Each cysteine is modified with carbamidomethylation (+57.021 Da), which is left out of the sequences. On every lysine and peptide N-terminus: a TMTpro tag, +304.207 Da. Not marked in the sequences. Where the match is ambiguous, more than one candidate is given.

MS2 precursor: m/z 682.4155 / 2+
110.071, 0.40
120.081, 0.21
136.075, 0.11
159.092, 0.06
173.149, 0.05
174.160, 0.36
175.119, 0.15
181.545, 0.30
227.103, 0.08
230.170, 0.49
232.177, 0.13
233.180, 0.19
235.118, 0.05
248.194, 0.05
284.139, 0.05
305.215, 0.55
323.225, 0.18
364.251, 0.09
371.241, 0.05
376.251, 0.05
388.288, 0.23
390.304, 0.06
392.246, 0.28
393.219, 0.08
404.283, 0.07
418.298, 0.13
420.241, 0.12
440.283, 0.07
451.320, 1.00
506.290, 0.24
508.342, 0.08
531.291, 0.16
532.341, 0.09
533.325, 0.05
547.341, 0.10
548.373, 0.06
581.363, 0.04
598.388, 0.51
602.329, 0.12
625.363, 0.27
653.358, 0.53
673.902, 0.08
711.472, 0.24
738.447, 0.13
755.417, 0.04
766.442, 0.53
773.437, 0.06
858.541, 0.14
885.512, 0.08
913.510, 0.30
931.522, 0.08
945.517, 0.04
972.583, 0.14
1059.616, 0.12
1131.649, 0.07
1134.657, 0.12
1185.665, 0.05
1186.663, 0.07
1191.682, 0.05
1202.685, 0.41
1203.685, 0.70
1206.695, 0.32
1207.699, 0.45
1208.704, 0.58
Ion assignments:
  451.320 y1 +K
  598.388 y2 +F
  711.472 y3 +I
  858.541 y4 +F
  972.583 y6 +GG
  392.246 b1 +S
  506.290 b3 +GG
  653.358 b4 +F
  766.442 b5 +I
  913.510 b6 +F
  581.363 y2-NH3
  364.251 a1
  625.363 a4
  738.447 a5
  885.512 a6
  673.902 p-NH3^2+
  120.081 Imm-F
  305.215 intact tag
Likeliest peptide: SGGFIFK
Estimated confidence: 35%
Other possibilities: SGFGIFK, probability 35%; another sequence or form, probability 30%
The order of two neighbouring residues is in doubt.
Measured neutral mass: 1362.816 Da

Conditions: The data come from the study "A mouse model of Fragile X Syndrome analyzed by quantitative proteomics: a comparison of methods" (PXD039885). Organism: Mus musculus. Cryopulverized cerebellum lysed by sonication, DTT/CAA, SP3 cleanup and on-bead Trypsin/LysC digestion; TMTpro labeling and high pH reverse phase fractionation; EASY-nLC 1200, 50 cm EASY-Spray column, Orbitrap Eclipse with MS2, SPS-MS3 or RTS-MS3 acquisition. Sample details: material: cerebellum; tmt mix: wild type and Fmr1 knockout. Digestion was done with trypsin. The instrument in this experiment was Orbitrap Eclipse; ions were fragmented by HCD.